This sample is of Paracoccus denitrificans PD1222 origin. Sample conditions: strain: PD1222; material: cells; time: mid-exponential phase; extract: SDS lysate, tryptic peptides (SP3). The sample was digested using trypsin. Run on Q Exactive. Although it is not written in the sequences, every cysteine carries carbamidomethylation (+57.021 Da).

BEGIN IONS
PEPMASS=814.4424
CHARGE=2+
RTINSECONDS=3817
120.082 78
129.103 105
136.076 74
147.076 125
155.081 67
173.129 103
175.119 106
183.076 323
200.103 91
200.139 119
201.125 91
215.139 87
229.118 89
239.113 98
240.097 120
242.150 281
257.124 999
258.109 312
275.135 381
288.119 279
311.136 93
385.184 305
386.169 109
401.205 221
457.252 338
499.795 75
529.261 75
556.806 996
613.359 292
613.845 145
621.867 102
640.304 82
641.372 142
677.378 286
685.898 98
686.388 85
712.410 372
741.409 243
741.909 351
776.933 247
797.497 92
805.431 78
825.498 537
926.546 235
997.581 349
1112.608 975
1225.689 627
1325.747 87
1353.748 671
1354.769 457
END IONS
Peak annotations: 147.076 [y(2) +AG], 275.135 [y(3) +Q], 457.252 [b(4)], 641.372 [b(6) +LA], 712.410 [b(7) +A], 825.498 [b(8) +L], 926.546 [b(9) +T], 997.581 [b(10) +A], 1112.608 [b(11) +D], 556.806 [b(11)(2+)], 1225.689 [b(12) +L], 1353.748 [b(13) +Q], 677.378 [b(13)(2+)], 741.409 [b(14)(2+) +Q], 776.933 [b(15)(2+) +A], 257.124 [y(3)-H2O], 258.109 [y(3)-NH3], 385.184 [y(4)-H2O], 386.169 [y(4)-NH3], 797.497 [a(8)], 1325.747 [a(13)], 805.431 [p-H2O(2+)], 200.103 [internal QA], 201.125 [internal DL-CO], 215.139 [internal LT], 229.118 [internal DL], 242.150 [internal LQ], 288.119 [internal TAD], 401.205 [internal LTAD], 741.909 [b(14)(2+) iso1]
Possible identities:
1. RKGDLAALTADLQQAG	99%
Mods: none
Matched intensity: 79%
Bonds covered: 11 of 15
Source protein: Toluene tolerance family protein (Pden_2034, A1B3N2)
Order not fixed by the main ion series: R1-D4, L5-A6